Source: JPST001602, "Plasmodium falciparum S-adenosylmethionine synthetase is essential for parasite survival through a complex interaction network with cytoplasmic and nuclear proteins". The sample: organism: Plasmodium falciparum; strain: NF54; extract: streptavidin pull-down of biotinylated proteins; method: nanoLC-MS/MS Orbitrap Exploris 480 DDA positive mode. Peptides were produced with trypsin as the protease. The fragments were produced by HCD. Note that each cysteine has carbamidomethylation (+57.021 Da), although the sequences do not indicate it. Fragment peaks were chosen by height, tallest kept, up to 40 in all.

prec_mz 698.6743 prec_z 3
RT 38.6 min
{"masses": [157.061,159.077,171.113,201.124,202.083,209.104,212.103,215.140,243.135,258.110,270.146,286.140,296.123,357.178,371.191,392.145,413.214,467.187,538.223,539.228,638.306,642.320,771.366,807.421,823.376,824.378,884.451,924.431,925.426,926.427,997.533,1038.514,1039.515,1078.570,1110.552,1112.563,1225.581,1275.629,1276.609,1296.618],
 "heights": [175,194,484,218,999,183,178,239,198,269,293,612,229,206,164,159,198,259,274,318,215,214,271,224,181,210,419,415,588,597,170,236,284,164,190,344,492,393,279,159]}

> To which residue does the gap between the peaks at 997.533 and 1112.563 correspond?
That is a gap of 115.030, so it matches aspartate (D) (residue mass 115.027).

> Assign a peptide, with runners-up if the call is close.
SNIEFDIYDIIETQHEK
Confidence in the match: 99%
Other possibilities: none found

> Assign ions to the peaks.
202.083 [b2], 884.451 [y7], 1275.629 [y10], 1112.563 [y9], 771.366 [y6], 638.306 [y10^2], 642.320 [y5], 357.178 [internal-NIE], 413.214 [y3], 997.533 [y8], 392.145 [internal-EFD]

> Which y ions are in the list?
y3, y5, y6, y7, y8, y9 and y10.